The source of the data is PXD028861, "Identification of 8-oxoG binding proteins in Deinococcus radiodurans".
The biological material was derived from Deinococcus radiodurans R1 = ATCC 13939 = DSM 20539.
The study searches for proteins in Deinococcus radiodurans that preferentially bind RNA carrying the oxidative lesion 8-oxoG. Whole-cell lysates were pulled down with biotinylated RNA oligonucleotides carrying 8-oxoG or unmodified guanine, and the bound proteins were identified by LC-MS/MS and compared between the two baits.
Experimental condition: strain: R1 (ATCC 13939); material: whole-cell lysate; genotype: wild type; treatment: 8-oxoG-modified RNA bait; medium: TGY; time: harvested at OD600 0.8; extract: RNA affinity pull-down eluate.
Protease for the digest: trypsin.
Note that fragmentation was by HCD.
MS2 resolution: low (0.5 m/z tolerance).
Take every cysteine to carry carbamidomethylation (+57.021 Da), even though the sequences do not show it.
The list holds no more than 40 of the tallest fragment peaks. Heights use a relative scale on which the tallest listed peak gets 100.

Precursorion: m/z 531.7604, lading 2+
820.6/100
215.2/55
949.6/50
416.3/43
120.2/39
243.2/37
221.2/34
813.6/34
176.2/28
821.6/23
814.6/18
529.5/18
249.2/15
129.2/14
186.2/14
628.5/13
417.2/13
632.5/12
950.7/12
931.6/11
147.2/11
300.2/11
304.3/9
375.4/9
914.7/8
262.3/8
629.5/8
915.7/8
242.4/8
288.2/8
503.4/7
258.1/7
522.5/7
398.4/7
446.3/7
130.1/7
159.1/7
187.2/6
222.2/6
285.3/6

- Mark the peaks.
  147.2 y(1) +K, 262.3 y(2) +D, 375.4 y(3) +L, 503.4 y(4) +Q, 632.5 y(5) +E, 820.6 y(7) +GM, 949.6 y(8) +E, 243.2 b(2) +IE, 300.2 b(3) +G, 129.2 y(1)-H2O, 931.6 y(8)-H2O, 215.2 a(2), 821.6 y(7) isotope, 950.7 y(8) isotope

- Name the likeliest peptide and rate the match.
  IEGMEQLDK [very strong]

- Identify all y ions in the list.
  y1, y2, y3, y4, y5, y7 and y8.

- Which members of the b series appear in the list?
  b2 and b3.

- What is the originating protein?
  UvrABC system protein A (uvrA, Q46577), residues 714 to 722.